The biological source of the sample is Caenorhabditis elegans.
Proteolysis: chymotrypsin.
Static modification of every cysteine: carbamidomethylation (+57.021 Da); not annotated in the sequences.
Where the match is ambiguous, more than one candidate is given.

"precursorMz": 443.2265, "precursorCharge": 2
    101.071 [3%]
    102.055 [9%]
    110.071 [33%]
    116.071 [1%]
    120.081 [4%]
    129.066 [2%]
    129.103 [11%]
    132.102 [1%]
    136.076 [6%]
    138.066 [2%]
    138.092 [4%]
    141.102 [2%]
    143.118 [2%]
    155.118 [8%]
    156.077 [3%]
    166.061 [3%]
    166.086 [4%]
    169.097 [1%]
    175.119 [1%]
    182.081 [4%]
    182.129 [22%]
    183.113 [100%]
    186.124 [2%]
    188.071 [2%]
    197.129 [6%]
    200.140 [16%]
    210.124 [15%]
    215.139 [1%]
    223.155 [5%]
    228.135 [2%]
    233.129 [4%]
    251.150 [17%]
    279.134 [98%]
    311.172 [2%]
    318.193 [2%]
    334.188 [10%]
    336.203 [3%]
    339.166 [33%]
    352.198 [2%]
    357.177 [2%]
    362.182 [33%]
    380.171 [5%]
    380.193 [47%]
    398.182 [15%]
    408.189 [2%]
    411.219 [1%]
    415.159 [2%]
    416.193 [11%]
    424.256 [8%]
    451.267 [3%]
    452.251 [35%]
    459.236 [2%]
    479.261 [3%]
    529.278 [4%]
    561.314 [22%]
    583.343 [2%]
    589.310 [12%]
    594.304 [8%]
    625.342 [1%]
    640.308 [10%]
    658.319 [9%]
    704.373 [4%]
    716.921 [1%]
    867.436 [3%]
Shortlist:
1. QVELHPY - 0.99
Mods: none
Chemical formula: C41H60N10O12
Mass error: -0.9 ppm
Matched intensity: 61%
Backbone bonds with an ion: 5 of 6
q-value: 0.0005
Protein: NADP-dependent oxidoreductase domain-containing protein (CELE_Y39G8B.1, Q9NAI5)
Protein positions: 182-188
Precursor neutral mass: 884.438 Da
Ions assigned:
a1 101.07
Imm-E 102.06
Imm-H 110.07
Imm-Y 136.08
y1 182.08
a2 200.14
b2-H2O 210.12
internal LH-CO 223.16
b2 228.14
internal LH 251.15
y2 279.13
b3-H2O 339.17
b3 357.18
internal ELH-H2O 362.18
internal ELH 380.19
y3-H2O 398.18
y3 416.19
b4-H2O 452.25
internal VELH 479.26
y4 529.28
b5-H2O 589.31
y5-H2O 640.31
y5 658.32
b6 704.37